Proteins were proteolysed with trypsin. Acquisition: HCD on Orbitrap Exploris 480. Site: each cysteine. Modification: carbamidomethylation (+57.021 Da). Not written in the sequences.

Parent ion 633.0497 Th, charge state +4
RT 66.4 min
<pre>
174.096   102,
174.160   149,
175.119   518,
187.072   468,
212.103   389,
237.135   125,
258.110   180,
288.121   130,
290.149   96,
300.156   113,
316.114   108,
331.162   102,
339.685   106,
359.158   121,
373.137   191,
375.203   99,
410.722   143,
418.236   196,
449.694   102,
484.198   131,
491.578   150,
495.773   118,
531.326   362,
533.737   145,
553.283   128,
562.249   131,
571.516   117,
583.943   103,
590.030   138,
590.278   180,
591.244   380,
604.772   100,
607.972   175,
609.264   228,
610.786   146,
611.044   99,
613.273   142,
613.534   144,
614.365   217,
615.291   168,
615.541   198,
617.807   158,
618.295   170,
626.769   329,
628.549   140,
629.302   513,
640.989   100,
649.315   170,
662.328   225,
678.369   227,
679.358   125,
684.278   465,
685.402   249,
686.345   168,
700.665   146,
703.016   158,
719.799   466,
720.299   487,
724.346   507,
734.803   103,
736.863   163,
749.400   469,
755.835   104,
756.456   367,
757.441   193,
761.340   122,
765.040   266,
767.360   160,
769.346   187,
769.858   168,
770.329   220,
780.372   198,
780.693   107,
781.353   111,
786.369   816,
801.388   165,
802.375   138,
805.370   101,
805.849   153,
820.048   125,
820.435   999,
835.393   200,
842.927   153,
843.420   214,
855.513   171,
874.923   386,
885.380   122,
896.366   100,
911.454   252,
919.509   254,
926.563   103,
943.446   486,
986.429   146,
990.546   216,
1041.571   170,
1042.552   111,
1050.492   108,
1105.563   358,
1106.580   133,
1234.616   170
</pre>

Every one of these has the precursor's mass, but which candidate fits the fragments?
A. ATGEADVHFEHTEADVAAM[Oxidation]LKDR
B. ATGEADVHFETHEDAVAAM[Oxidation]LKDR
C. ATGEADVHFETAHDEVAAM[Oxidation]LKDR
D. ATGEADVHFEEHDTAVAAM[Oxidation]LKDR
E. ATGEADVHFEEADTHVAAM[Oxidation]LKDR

Choice B (ATGEADVHFETHEDAVAAM[Oxidation]LKDR).

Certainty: 99%
Assignments: 175.119 is y1, 187.072 is internal GE, 212.103 is b3-H2O, 237.135 is internal VH, 258.110 is internal GEA, 288.121 is internal TGE, 290.149 is y2, 316.114 is internal EAD, 331.162 is a4, 339.685 is y5++, 359.158 is b4, 373.137 is internal GEAD, 375.203 is y6++, 410.722 is y7++, 418.236 is y3, 491.578 is y13+++, 495.773 is y9++, 531.326 is y4, 553.283 is y10++, 590.030 is y21++++, 590.278 is y21++++ M+1, 614.365 is y5-CH4SO, 615.291 is y22++++, 615.541 is y22++++ M+1, 617.807 is y11++, 628.549 is precursor-H2O++++, 629.302 is y16+++, 662.328 is y17+++, 678.369 is y5, 685.402 is y6-CH4SO, 686.345 is y12++, 700.665 is y18+++, 724.346 is y19+++, 736.863 is y13++, 749.400 is y6, 767.360 is y20+++, 770.329 is b14++, 781.353 is b8, 786.369 is y21+++, 801.388 is y14++, 805.849 is b15++, 820.048 is y22+++, 820.435 is y7, 874.923 is y15++, 911.454 is y16-CH4SO++, 919.509 is y8, 943.446 is y16++, 990.546 is y9, 1041.571 is y10-CH4SO, 1050.492 is y18++, 1105.563 is y10, 1234.616 is y11